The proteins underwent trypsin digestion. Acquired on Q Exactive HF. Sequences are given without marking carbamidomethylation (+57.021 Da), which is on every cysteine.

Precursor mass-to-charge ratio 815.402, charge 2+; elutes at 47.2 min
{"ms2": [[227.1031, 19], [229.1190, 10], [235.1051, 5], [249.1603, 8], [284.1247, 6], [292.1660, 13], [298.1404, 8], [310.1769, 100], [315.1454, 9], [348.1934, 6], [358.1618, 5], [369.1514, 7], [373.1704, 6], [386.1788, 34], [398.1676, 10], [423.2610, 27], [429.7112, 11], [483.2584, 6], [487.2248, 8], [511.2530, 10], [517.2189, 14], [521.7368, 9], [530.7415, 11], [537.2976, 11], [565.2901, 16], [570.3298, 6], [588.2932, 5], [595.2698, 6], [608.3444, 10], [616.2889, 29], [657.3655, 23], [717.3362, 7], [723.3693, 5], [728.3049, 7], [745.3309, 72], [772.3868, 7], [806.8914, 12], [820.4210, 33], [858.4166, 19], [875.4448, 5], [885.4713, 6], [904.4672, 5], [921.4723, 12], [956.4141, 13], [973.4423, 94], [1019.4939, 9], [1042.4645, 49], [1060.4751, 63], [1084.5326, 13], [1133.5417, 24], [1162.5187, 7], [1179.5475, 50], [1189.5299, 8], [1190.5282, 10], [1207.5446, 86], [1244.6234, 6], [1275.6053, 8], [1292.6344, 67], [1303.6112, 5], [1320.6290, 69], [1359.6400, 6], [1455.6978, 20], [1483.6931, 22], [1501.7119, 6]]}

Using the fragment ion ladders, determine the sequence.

Precursor: m/z 815.402; charge: 2+; neutral mass: 1628.789 Da.

Starting from water plus a proton (19.018), the y series reads from the C-terminus:
y2 310.1769: +291.1591 = perhaps K + Y (order unknown)
y3 423.2610: +113.0841 = L/I
y4 570.3298: +147.0688 = F
y5 657.3655: +87.0357 = S
y6 772.3868: +115.0213 = D
y7 885.4713: +113.0845 = L/I
y? 1244.6234: +359.1521 = a stretch that the mass alone does not identify
Remainder from the last y ion to MH+: 385.17 = a stretch that the mass alone does not identify

Here is the b series, read from the N-terminus and starting from a proton (1.007):
b? 386.1788: +385.1715 = a stretch that the mass alone does not identify
b? 517.2189: +131.0401 = M
b? 616.2889: +99.0700 = V
b? 745.3309: +129.0420 = E
b? 858.4166: +113.0857 = L/I
b? 973.4423: +115.0257 = D
b? 1060.4751: +87.0328 = S
b? 1207.5446: +147.0695 = F
b? 1320.6290: +113.0844 = L/I
b? 1483.6931: +163.0641 = Y
From the end of the b ladder to the whole peptide (MH+, less water): 128.09 = K

Reading, N- to C-terminus: {385.1715}MVELDSFLYK (unresolved stretches are given as masses). L stands for leucine or isoleucine, which have the same mass.

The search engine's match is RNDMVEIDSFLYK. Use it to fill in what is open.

The gap of 385.1715 is RND, calculated 385.171.
Peptide mass: 1628.787 Da (calculated).

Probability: 0.99
Peak annotations: 310.1769: y2, 423.2610: y3, 570.3298: y4, 657.3655: y5, 772.3868: y6, 885.4713: y7, 1244.6234: y10, 386.1788: b3, 517.2189: b4, 616.2889: b5, 745.3309: b6, 373.1704: b6++, 858.4166: b7, 429.7112: b7++, 973.4423: b8, 487.2248: b8++, 1060.4751: b9, 530.7415: b9++, 1207.5446: b10, 1320.6290: b11, 1483.6931: b12, 292.1660: y2-H2O, 1455.6978: y12-H2O, 369.1514: b3-NH3, 728.3049: b6-NH3, 956.4141: b8-NH3, 1042.4645: b9-H2O, 521.7368: b9-H2O++, 1189.5299: b10-H2O, 595.2698: b10-H2O++, 1303.6112: b11-NH3, 588.2932: a5, 717.3362: a6, 1179.5475: a10, 1292.6344: a11, 806.8914: precursor-NH3++, 229.1190: int. VE, 348.1934: int. SFL, 358.1618: int. EID, 511.2530: int. SFLY, 1190.5282: b10-H2O iso1